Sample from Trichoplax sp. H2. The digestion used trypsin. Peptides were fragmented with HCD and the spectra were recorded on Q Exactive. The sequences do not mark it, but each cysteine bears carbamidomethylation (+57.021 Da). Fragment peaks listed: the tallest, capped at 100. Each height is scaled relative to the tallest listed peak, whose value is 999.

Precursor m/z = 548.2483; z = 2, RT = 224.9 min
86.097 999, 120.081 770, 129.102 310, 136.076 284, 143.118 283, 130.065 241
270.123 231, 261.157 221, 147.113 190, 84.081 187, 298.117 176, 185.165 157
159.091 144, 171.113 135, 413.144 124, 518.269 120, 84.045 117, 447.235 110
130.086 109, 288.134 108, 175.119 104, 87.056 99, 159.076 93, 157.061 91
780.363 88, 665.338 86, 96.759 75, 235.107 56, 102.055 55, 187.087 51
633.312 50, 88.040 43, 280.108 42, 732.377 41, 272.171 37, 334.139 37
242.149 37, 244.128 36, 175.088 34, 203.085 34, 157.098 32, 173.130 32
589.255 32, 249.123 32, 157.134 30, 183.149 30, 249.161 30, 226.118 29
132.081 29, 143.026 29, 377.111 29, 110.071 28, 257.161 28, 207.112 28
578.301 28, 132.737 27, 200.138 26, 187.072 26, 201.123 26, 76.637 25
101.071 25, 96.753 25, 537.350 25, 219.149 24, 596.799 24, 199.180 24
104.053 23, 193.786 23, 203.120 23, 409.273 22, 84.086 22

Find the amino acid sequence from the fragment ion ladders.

The neutral mass calculated from the precursor m/z 548.2483 and charge 2+ is 1094.482 Da.

The y ladder begins at 19.018 (water plus a proton) and is read from the C-terminus:
y1 147.113: +128.095 = K
y2 261.157: +114.044 = N
y3 447.235: +186.078 = W
y4 518.269: +71.034 = A
y5 665.338: +147.069 = F
y6 780.363: +115.025 = D
Last y -> MH+ (whole peptide): 315.13 = maybe E + W; order not shown

Combined: <gap 315.13>DFAWNK. These steps give only the mass of each gap.

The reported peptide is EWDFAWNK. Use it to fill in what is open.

315.13: EW, 315.122 by calculation
Calculated mass 1094.482 Da; observed 1094.482 Da.

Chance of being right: 0.99
Peaks accounted for:
- 147.113: y1+
- 261.157: y2+
- 447.235: y3+
- 518.269: y4+
- 665.338: y5+
- 780.363: y6+
- 129.102: y1-H2O+
- 130.086: y1-NH3+
- 244.128: y2-NH3+
- 298.117: b2-H2O+
- 413.144: b3-H2O+
- 102.055: a1+
- 288.134: a2+
- 334.139: internal DFA
- 84.045: imm E-H2O
- 84.081: imm K-NH3
- 87.056: imm N
- 88.040: imm D
- 120.081: imm F
- 159.091: imm W